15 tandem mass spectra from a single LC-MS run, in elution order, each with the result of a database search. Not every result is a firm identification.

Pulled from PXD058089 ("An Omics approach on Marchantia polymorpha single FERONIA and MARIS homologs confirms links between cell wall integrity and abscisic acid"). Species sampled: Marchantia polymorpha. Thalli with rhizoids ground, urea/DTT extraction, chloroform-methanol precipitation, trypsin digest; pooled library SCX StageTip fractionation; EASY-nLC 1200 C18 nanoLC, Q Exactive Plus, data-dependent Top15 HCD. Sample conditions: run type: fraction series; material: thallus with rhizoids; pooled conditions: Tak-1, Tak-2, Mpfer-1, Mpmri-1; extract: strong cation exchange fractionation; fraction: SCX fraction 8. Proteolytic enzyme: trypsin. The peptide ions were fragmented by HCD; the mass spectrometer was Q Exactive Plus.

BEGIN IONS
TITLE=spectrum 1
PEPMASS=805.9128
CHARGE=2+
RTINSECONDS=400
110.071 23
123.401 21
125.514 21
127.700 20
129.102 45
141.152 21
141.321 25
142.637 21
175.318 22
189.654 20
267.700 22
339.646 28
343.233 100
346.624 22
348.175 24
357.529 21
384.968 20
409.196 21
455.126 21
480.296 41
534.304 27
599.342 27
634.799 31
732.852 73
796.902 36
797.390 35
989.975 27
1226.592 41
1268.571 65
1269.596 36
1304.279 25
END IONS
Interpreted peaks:
343.233,y3
480.296,y4
1226.592,y11
1268.571,b12
634.799,b12++
732.852,b14++
129.102,y1-H2O
796.902,precursor-H2O++
797.390,precursor-NH3++
110.071,imm(H)
Interpretation: KAGQSEATTEQHPVK - strong
Calculated mass: 1609.8060 Da

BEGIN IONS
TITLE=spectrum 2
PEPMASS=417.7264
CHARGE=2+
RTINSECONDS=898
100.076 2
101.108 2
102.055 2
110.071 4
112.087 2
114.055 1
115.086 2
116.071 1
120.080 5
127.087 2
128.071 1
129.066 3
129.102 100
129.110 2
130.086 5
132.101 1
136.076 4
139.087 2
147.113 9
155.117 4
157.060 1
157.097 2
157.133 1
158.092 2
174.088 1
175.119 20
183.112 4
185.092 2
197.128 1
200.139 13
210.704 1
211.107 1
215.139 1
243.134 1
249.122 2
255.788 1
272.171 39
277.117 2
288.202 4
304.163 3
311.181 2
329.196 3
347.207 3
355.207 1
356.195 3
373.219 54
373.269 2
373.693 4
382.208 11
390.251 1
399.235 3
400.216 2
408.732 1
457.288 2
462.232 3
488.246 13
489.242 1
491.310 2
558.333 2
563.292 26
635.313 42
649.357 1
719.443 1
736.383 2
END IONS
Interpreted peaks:
175.119,y1
373.219,y3
488.246,y4
635.313,y5
382.208,y6++
200.139,b2
347.207,b3
462.232,b4
158.092,y1-NH3
355.207,y3-H2O
356.195,y3-NH3
373.693,y6-NH3++
183.112,b2-NH3
329.196,b3-H2O
101.108,imm(K)
112.087,imm(R-NH3)
120.080,imm(F)
Interpretation: AKFDPTR - very strong
Calculated mass: 833.4396 Da

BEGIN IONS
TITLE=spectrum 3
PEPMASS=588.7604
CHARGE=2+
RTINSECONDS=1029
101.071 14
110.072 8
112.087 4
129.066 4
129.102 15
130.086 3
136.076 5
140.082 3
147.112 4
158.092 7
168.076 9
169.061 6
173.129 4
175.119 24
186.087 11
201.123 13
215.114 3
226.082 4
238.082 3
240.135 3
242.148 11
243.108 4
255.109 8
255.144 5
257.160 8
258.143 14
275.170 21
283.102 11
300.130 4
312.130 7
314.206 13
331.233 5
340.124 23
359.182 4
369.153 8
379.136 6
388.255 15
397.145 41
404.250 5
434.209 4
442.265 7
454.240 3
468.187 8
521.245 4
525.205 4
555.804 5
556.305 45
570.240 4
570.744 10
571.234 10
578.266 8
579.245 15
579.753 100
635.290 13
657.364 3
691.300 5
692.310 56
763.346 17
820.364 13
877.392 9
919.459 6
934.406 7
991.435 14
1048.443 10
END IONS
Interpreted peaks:
147.112,y1
275.170,y3
692.310,y6
991.435,y9
1048.443,y10
186.087,b2
129.102,y1-H2O
130.086,y1-NH3
201.123,y2-NH3
257.160,y3-H2O
258.143,y3-NH3
168.076,b2-H2O
169.061,b2-NH3
101.071,a1
158.092,a2
255.144,a3
579.753,precursor-H2O++
Interpretation: QGPDSAWC(+57.02)GAK - weak

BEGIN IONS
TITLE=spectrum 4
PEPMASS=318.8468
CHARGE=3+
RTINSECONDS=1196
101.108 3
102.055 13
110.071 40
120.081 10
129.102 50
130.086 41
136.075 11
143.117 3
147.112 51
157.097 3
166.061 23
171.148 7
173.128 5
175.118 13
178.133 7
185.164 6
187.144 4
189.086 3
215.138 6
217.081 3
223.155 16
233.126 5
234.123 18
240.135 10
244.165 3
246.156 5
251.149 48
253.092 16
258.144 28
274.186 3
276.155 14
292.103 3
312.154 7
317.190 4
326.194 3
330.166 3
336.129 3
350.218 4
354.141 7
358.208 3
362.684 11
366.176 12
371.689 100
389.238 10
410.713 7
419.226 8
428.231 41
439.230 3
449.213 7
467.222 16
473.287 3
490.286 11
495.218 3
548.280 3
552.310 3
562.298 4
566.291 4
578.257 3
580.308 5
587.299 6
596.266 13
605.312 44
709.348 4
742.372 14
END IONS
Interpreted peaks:
147.112,y1
276.155,y2
389.238,y3
490.286,y4
605.312,y5
742.372,y6
371.689,y6++
428.231,y7++
350.218,b3
233.126,b4++
566.291,b5
129.102,y1-H2O
130.086,y1-NH3
258.144,y2-H2O
587.299,y5-H2O
362.684,y6-H2O++
419.226,y7-H2O++
548.280,b5-H2O
185.164,a2
187.144,TL-CO internal
189.086,DT-CO internal
215.138,TL internal
217.081,DT internal
223.155,LH-CO internal
251.149,LH internal
253.092,HD internal
312.154,DTL-H2O internal
330.166,DTL internal
336.129,HDT-H2O internal
354.141,HDT internal
366.176,LHD internal
467.222,LHDT internal
101.108,imm(K)
102.055,imm(E)
110.071,imm(H)
Interpretation: VLHDTLEK - very strong
Calculated mass: 953.5182 Da
Species: Marchantia polymorpha

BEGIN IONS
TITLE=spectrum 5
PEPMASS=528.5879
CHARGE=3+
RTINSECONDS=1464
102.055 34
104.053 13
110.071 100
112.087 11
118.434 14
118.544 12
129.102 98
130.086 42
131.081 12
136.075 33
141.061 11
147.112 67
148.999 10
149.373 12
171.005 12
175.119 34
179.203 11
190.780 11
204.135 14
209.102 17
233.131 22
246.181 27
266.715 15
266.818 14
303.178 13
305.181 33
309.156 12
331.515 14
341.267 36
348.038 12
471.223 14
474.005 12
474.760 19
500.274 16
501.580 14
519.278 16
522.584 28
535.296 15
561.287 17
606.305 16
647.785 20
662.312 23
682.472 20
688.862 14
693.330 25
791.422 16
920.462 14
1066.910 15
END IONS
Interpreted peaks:
147.112,y1
204.135,y2
305.181,y3
519.278,y5
606.305,y6
693.330,y7
662.312,y12++
129.102,y1-H2O
130.086,y1-NH3
471.223,y9-NH3++
233.131,a2
522.584,precursor-H2O+++
104.053,imm(M)
110.071,imm(H)
Interpretation: M(+15.99)LHDLQHSSVDTGK - strong
Calculated mass: 1582.7410 Da

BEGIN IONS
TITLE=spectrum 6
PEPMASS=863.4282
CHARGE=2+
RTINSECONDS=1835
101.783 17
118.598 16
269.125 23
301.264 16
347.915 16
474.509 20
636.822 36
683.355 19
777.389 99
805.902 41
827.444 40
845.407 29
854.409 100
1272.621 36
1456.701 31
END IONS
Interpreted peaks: none made
Interpretation: unassigned

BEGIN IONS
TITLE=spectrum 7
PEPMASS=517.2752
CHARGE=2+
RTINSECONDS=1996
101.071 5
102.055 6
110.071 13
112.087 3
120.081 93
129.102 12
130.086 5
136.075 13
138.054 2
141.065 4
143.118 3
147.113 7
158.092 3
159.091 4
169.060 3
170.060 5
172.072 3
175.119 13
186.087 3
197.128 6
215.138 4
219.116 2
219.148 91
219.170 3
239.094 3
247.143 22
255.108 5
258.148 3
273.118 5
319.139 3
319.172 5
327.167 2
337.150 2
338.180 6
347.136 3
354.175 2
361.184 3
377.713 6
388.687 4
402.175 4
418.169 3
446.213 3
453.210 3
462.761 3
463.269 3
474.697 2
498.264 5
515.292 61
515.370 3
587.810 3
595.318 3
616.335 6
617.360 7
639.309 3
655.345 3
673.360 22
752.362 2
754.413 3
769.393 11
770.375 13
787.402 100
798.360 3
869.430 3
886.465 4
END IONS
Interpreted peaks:
175.119,y1
319.172,y3
515.292,y5
258.148,y5++
616.335,y6
673.360,y7
787.402,y8
886.465,y9
247.143,b2
361.184,b3
158.092,y1-NH3
498.264,y5-NH3
655.345,y7-H2O
769.393,y8-H2O
770.375,y8-NH3
219.148,a2
172.072,NG internal
197.128,PV internal
255.108,NGT-H2O internal
273.118,NGT internal
112.087,imm(R-NH3)
120.081,imm(F)
Interpretation: FVNGTPVGSR - very strong
Calculated mass: 1032.5352 Da
Species: Marchantia polymorpha

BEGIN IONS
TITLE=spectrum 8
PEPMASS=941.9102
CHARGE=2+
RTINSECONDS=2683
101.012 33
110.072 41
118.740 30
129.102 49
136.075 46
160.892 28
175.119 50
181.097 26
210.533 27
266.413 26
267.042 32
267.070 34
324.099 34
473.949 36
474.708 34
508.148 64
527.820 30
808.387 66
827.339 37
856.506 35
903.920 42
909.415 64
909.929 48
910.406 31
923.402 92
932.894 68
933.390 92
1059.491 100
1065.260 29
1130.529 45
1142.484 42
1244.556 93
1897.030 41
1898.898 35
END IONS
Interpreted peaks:
175.119,y1
808.387,y7
1059.491,y10
1130.529,y11
1244.556,y12
324.099,b2
508.148,b4-H2O
932.894,precursor-H2O++
933.390,precursor-NH3++
110.072,imm(H)
136.075,imm(Y)
Interpretation: YC(+57.02)DSINAGGHGYNAVER - strong
Calculated mass: 1881.8064 Da

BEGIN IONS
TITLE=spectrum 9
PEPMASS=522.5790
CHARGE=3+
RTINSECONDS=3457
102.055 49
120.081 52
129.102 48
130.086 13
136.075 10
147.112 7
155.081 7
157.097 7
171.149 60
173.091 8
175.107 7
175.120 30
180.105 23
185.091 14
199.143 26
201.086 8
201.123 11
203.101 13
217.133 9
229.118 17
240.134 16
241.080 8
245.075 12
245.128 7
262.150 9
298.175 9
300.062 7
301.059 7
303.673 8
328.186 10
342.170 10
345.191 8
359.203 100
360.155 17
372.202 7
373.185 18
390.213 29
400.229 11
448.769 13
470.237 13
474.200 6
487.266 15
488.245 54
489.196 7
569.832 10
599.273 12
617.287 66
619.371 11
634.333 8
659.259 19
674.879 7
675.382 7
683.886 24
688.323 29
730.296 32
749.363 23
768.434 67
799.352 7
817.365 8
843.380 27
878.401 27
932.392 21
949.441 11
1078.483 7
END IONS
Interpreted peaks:
175.120,y1
262.150,y2
359.203,y3
180.105,y3++
488.245,y4
617.287,y5
688.323,y6
817.365,y7
932.392,y8
390.213,b3
487.266,b4
634.333,b5
749.363,b6
878.401,b7
949.441,b8
1078.483,b9
599.273,y5-H2O
799.352,y7-H2O
372.202,b3-H2O
373.185,b3-NH3
470.237,b4-NH3
157.097,PS-CO internal
173.091,EA-CO internal
185.091,PS internal
201.086,EA internal
217.133,PF-CO internal
245.075,DE internal
245.128,PF internal
360.155,PFD internal
474.200,NPFD internal
489.196,PFDE internal
102.055,imm(E)
120.081,imm(F)
Interpretation: KFNPFDEAEEPSR - very strong
Calculated mass: 1564.7158 Da

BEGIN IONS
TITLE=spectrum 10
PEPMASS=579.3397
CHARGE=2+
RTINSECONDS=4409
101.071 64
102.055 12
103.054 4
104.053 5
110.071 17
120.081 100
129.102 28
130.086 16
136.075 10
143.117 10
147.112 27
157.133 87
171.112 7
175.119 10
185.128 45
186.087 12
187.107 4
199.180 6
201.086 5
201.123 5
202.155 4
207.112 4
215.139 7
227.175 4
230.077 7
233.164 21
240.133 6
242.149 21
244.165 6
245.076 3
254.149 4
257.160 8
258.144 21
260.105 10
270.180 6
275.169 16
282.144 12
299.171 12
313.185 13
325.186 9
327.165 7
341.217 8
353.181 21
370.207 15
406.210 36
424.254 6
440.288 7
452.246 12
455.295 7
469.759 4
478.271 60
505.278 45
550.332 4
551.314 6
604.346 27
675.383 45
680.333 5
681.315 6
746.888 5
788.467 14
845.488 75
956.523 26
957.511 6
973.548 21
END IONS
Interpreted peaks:
147.112,y1
275.169,y2
406.210,y3
505.278,y4
604.346,y5
675.383,y6
788.467,y7
845.488,y8
973.548,y9
185.128,b2
313.185,b3
370.207,b4
129.102,y1-H2O
130.086,y1-NH3
257.160,y2-H2O
258.144,y2-NH3
956.523,y9-NH3
353.181,b4-NH3
157.133,a2
143.117,GL-CO internal
171.112,GL internal
186.087,QG internal
242.149,LQ internal
260.105,MQ internal
270.180,AVV internal
299.171,LQG internal
341.217,GLAV internal
101.071,imm(Q)
104.053,imm(M)
Interpretation: ALQGLAVVMQK - very strong
Calculated mass: 1156.6638 Da

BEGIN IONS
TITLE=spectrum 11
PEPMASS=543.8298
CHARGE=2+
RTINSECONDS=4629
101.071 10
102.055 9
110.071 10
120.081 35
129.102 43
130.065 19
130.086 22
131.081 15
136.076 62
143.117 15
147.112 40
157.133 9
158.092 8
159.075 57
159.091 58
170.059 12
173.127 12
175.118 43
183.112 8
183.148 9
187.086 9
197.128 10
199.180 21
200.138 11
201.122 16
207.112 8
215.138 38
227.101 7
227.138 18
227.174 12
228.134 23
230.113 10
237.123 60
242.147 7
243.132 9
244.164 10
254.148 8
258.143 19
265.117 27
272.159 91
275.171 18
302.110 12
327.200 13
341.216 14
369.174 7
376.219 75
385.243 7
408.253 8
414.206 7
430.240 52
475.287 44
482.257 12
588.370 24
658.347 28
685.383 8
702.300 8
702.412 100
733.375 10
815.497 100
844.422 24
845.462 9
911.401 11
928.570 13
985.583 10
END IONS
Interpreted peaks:
147.112,y1
275.171,y2
376.219,y3
475.287,y4
588.370,y5
702.412,y6
815.497,y7
408.253,y7++
159.075,b2
272.159,b3
385.243,b4
129.102,y1-H2O
130.086,y1-NH3
258.143,y2-NH3
685.383,y6-NH3
254.148,b3-H2O
482.257,b5-NH3
131.081,a2
244.164,a3
173.127,VT-CO internal
183.112,VT-H2O internal
199.180,LL-CO internal
200.138,LN-CO internal
201.122,VT internal
227.174,LL internal
228.134,LN internal
230.113,TQ internal
327.200,NLV internal
341.216,LLN internal
101.071,imm(Q)
Interpretation: TGLLNLVTQK - very strong
Calculated mass: 1085.6445 Da
Species: Marchantia polymorpha

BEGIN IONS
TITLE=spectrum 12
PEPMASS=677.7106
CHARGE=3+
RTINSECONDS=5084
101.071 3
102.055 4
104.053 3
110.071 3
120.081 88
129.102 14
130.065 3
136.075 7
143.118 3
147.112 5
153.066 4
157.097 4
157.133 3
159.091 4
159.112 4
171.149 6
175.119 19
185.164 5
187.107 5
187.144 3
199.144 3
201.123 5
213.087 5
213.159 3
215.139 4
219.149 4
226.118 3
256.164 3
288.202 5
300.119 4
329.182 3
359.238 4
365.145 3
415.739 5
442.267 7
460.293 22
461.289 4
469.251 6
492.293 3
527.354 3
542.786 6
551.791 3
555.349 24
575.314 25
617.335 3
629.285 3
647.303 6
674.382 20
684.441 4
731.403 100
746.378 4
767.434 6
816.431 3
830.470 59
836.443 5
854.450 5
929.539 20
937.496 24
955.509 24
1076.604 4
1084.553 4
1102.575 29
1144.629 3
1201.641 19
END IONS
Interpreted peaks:
175.119,y1
288.202,y2
359.238,y3
575.314,y5
674.382,y6
731.403,y7
830.470,y8
415.739,y8++
929.539,y9
1076.604,y10
329.182,b3
442.267,b4
555.349,b5
767.434,b7
955.509,b9
1102.575,b10
551.791,b10++
1201.641,b11
836.443,b8-H2O
937.496,b9-H2O
469.251,b9-H2O++
1084.553,b10-H2O
542.786,b10-H2O++
527.354,a5
129.102,VG-CO internal
157.097,VG internal
171.149,VV-CO internal
199.144,VV internal
213.087,PD internal
256.164,VVG internal
300.119,PDS internal
647.303,PDSTFV internal
102.055,imm(E)
120.081,imm(F)
Interpretation: KAELLPDSTFVVGVDTAIR - very strong
Calculated mass: 2030.1048 Da

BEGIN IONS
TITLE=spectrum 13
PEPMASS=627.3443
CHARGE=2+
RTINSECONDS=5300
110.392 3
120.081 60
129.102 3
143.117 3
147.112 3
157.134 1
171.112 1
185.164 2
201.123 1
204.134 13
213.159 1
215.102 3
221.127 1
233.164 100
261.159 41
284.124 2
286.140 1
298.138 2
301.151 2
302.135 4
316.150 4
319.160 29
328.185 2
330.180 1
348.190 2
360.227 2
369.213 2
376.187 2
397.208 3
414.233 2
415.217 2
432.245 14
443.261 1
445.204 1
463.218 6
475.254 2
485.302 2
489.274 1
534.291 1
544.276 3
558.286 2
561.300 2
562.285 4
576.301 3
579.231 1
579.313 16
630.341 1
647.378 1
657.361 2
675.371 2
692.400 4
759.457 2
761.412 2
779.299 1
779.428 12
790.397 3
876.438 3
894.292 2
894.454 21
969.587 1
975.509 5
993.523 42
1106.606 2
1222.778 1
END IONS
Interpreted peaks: none made
Interpretation: unassigned

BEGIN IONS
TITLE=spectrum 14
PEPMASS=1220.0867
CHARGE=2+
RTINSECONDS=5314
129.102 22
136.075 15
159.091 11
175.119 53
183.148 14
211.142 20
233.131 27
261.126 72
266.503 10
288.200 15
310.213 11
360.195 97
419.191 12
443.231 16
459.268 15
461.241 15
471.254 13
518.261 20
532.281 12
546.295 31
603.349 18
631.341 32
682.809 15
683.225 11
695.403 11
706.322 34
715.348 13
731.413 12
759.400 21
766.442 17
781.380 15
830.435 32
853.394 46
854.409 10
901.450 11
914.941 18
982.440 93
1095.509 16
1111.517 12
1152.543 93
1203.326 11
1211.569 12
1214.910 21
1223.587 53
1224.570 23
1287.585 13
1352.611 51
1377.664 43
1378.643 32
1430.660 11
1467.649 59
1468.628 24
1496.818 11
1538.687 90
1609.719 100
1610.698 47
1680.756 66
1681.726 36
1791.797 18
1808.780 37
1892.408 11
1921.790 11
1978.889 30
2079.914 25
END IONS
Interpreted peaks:
175.119,y1
288.200,y2
459.268,y4
546.295,y5
706.322,y6
853.394,y7
982.440,y8
1095.509,y9
1152.543,y10
1223.587,y11
1352.611,y12
1467.649,y13
1538.687,y14
1609.719,y15
1680.756,y16
1808.780,y17
1978.889,y19
261.126,b2
360.195,b3
461.241,b4
518.261,b5
631.341,b6
759.400,b7
830.435,b8
1791.797,y17-NH3
443.231,b4-H2O
695.403,b7-CH4SO
766.442,b8-CH4SO
233.131,a2
603.349,a6
731.413,a7
1211.569,precursor-NH3++
Interpretation: M(+15.99)LVTGLQAAADEAGIEFC(+57.02)SGNIR - very strong
Calculated mass: 2438.1570 Da
Species: Marchantia polymorpha

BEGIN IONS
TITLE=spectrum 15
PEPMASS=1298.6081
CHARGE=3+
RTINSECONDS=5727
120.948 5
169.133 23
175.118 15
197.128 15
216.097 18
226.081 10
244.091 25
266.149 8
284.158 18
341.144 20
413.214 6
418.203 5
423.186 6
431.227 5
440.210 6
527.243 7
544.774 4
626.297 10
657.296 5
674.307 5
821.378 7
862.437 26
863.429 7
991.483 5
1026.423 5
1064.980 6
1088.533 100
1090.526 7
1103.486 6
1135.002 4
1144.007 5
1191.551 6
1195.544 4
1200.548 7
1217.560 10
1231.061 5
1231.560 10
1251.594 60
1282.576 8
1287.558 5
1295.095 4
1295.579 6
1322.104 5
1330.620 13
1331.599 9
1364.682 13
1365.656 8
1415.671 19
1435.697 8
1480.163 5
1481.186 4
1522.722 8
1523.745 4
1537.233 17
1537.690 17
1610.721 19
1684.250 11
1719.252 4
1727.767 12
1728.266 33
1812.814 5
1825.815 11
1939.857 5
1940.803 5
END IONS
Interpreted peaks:
175.118,y1
418.203,y3
862.437,y7
991.483,y8
1088.533,y9
544.774,y9++
1251.594,y10
626.297,y10++
1364.682,y11
1435.697,y12
1939.857,y17
1103.486,y19++
1195.544,y21++
1231.061,y22++
1295.095,y23++
1330.620,y24++
1415.671,y26++
1537.233,y28++
244.091,b2
341.144,b3
440.210,b4
527.243,b5
674.307,b6
821.378,b7
1322.104,b25++
226.081,b2-H2O
423.186,b4-NH3
216.097,a2
169.133,PV-CO internal
197.128,PV internal
266.149,PVS-H2O internal
284.158,PVS internal
431.227,PVSF internal
1231.560,y22++ 13C
Interpretation: NEPVSFFNEGLAQALAHEGAC(+57.02)ESAIYPEPTFVQDR - very strong
Calculated mass: 3892.8003 Da